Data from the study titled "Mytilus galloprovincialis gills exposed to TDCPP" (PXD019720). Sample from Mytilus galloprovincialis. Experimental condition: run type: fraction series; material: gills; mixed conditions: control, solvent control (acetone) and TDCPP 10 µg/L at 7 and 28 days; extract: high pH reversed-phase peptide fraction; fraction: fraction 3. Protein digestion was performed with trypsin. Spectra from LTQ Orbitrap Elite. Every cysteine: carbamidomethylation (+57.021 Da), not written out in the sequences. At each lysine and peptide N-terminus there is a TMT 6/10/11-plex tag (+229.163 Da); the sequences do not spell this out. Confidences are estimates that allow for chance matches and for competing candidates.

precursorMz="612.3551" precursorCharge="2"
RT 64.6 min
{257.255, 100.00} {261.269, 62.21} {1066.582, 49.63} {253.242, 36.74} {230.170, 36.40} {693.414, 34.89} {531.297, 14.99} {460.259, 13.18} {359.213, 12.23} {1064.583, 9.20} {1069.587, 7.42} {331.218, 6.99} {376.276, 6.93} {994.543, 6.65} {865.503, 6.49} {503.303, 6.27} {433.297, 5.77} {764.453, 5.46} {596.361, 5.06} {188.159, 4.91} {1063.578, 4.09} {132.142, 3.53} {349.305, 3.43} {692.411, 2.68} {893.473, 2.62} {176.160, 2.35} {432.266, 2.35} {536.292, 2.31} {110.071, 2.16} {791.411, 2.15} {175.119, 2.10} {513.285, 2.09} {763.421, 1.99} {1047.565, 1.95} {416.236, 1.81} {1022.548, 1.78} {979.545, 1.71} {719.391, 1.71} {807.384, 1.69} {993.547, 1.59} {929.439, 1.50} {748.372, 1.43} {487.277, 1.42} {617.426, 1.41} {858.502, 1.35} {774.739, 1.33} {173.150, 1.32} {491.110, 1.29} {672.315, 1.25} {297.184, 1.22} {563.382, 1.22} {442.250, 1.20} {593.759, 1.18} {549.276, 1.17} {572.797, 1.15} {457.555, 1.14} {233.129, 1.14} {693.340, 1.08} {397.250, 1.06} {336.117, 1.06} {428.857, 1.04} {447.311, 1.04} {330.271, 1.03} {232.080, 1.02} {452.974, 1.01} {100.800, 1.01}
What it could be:
1) ETAPYGK (confidence 0.99)
Mods: only the fixed ones
Elemental formula: C50[13C]8H92N10[15N]2O16
Calculated mass: 1222.6963 Da
Error: -0.6 ppm
Intensity explained: 32%
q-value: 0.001
Source protein: Transglutaminase 1 (MGAL_10B060220, A0A8B6CHR3)
Position in protein: 10-16
Order not fixed by the main ion series: none
Peak labels: 230.170 (cleaved tag); 331.218 (a1); 359.213 (b1); 376.276 (y1); 432.266 (a2); 433.297 (y2); 442.250 (b2-H2O); 460.259 (b2); 503.303 (a3); 513.285 (b3-H2O); 531.297 (b3); 596.361 (y3); 693.414 (y4); 763.421 (a5); 764.453 (y5); 791.411 (b5); 865.503 (y6)